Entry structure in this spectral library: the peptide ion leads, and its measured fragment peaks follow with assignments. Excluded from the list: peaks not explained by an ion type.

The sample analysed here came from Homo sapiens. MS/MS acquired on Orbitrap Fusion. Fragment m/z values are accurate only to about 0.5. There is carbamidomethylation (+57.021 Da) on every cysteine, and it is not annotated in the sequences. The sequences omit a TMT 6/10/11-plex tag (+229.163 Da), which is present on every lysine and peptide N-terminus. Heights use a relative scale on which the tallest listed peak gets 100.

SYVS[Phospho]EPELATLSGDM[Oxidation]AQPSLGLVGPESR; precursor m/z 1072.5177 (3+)
[175.08, 12] (y1+)
[262.10, 21] (y2+)
[317.21, 15] (b1+)
[391.14, 12] (y3+)
[480.15, 12] (b2+)
[488.32, 18] (y4+)
[528.20, 10] (y5-NH3+)
[545.22, 58] (y5+)
[546.14, 16] (y5+ M+1)
[579.28, 17] (b3+)
[648.28, 23] (b4-H3PO4+)
[777.27, 48] (b5-H3PO4+)
[778.24, 23] (b5-H3PO4+ M+1)
[814.29, 17] (y8+)
[875.38, 14] (b5+)
[1003.40, 24] (b7-H3PO4+)
[1101.34, 12] (b7+ or b18++)
[1111.54, 100] (y11+)
[1112.49, 87] (y11+ M+1)
[1187.54, 25] (b9-H3PO4+)
[1188.52, 20] (b9-H3PO4+ M+1)
[1214.41, 11] (b8+)
[1310.71, 11] (y13+)
[1368.63, 11] (y26++ or b10-H2O+)
How sure: near certain

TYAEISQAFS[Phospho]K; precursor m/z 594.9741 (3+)
[296.69, 14] (y3-H3PO4++)
[331.18, 4] (b1+)
[345.66, 8] (y3++)
[376.26, 26] (y1+)
[377.28, 5] (y1+ M+1)
[438.71, 10] (b6-H2O++)
[445.28, 30] (y2-H3PO4+ or y5++)
[447.45, 13] (b6++)
[494.25, 8] (b2+)
[543.20, 17] (y2+)
[544.24, 4] (y2+ M+1)
[565.26, 18] (b3+)
[566.35, 4] (b3+ M+1)
[592.28, 50] (y3-H3PO4+)
[663.33, 32] (y4-H3PO4+)
[690.30, 5] (y3+)
[694.29, 100] (b4+)
[761.32, 7] (y4+)
[807.37, 29] (b5+)
[808.24, 4] (b5+ M+1)
[876.37, 16] (b6-H2O+)
[878.42, 6] (y6-H3PO4+)
[894.42, 13] (b6+)
[1022.42, 7] (b7+)
[1093.45, 6] (b8+)
How sure: near certain